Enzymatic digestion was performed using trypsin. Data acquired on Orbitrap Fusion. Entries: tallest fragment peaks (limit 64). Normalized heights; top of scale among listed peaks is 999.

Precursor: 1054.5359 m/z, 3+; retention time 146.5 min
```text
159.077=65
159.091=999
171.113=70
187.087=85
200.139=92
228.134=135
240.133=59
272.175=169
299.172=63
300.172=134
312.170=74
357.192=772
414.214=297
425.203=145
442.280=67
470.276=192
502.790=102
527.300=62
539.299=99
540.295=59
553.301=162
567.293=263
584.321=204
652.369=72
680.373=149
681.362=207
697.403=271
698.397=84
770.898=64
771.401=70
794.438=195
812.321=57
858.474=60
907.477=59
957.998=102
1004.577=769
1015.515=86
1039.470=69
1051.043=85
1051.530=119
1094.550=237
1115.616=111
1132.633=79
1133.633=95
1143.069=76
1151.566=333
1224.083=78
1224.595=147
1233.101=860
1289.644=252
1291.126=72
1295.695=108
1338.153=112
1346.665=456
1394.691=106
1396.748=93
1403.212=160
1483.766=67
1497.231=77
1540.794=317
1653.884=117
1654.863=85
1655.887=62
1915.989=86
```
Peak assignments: 159.077 = internal-SA, 159.091 = imm(W), 171.113 = b2, 200.139 = internal-LN-CO, 228.134 = internal-LN, 272.175 = internal-WL-CO, 300.172 = internal-WL, 357.192 = b3, 414.214 = internal-WLN, 425.203 = y3, 442.280 = a4, 470.276 = b4, 502.790 = y8++, 527.300 = internal-WLNI, 553.301 = y4, 567.293 = b5-NH3, 584.321 = b5, 680.373 = b6-NH3, 681.362 = y5, 697.403 = b6, 770.898 = y13++, 771.401 = y13++ M+1, 794.438 = y6, 957.998 = y16++, 1004.577 = y8, 1015.515 = y17++, 1051.043 = y18++, 1094.550 = y19++, 1115.616 = y9-NH3, 1132.633 = y9, 1133.633 = y9 M+1, 1143.069 = y20-NH3++, 1151.566 = y20++, 1224.083 = y21-H2O++, 1224.595 = y21-NH3++, 1233.101 = y21++, 1289.644 = y22++, 1295.695 = y10, 1338.153 = y23-NH3++, 1346.665 = y23++, 1394.691 = y24-NH3++, 1396.748 = y11, 1403.212 = y24++, 1483.766 = y12, 1540.794 = y13, 1653.884 = y14
Proposed sequence: AVWLNIYNSADNFLGSTYQPLLQKYDK
Chance of being right: 0.99
Formula: C147H217N35O43 | Theoretical neutral mass: 3160.5870 Da | Precursor mass error: -0.3 ppm | Explained intensity: 88% | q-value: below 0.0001 | Species: Enterocloster hominis | Order taken from the database: A1-V2, N12-F13, P20-L21, Y25-K27